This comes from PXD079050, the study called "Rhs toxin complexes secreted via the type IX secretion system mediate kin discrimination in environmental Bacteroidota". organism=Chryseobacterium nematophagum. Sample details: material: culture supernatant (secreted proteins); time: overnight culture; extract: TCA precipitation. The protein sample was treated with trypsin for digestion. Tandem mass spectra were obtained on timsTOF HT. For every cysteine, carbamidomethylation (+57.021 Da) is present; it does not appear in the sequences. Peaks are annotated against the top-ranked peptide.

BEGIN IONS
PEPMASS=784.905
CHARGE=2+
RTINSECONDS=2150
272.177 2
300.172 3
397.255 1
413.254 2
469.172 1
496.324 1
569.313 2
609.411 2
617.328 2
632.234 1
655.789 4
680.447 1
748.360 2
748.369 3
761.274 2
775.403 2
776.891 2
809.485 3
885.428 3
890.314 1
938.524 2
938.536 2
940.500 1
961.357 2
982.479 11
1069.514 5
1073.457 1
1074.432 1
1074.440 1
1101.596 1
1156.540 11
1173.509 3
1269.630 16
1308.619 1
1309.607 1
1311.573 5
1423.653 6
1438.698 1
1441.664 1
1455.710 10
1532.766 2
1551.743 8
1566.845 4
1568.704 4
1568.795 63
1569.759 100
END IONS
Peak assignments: y6 617.33, y7 748.37, y8 885.43, y9 982.48, y10 1069.51, y11 1156.54, y12 1269.63, y13 1455.71, b2 300.17, b3 413.25, b12 1309.61, b5-18 569.31, a2 272.18, precursor 1568.80
Suggested sequence: IWLSSPHMGGNELK (99%)
Monoisotopic mass: 1567.7817 Da; Share of listed intensity explained: 44%; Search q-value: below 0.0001; Observed mass: 1567.795 Da; Stretches of unproven order: G9-E12, L13-K14